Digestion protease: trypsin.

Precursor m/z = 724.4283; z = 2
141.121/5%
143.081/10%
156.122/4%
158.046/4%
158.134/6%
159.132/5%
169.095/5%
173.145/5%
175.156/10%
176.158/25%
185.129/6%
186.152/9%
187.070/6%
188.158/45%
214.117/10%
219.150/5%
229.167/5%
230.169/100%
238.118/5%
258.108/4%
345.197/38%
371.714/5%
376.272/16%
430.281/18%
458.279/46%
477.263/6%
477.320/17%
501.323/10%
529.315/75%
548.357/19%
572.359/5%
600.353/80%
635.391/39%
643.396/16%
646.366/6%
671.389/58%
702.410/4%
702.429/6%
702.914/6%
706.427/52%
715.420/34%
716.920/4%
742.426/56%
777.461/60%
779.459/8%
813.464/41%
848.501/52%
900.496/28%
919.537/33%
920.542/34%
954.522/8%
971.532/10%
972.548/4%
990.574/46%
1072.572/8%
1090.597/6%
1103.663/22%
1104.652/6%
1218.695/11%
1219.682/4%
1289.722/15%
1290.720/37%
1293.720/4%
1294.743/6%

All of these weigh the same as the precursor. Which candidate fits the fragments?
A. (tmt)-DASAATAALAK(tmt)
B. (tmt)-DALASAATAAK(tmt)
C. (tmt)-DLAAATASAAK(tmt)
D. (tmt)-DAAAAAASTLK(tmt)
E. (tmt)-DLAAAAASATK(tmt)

E: (tmt)-DLAAAAASATK(tmt).

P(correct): 99%
Peak identities: 143.081 -> int(AA) | 185.129 -> int(LA) | 214.117 -> int(AAA) | 230.169 -> cleaved tag | 345.197 -> b_1 | 376.272 -> y_1 | 430.281 -> a_2 | 458.279 -> b_2 | 477.320 -> y_2 | 501.323 -> a_3 | 529.315 -> b_3 | 548.357 -> y_3 | 572.359 -> a_4 | 600.353 -> b_4 | 635.391 -> y_4 | 643.396 -> a_5 | 671.389 -> b_5 | 706.427 -> y_5 | 715.420 -> prec-H2O++ | 742.426 -> b_6 | 777.461 -> y_6 | 813.464 -> b_7 | 848.501 -> y_7 | 900.496 -> b_8 | 919.537 -> y_8 | 920.542 -> y_8 iso1 | 971.532 -> b_9 | 990.574 -> y_9 | 1072.572 -> b_10 | 1103.663 -> y_10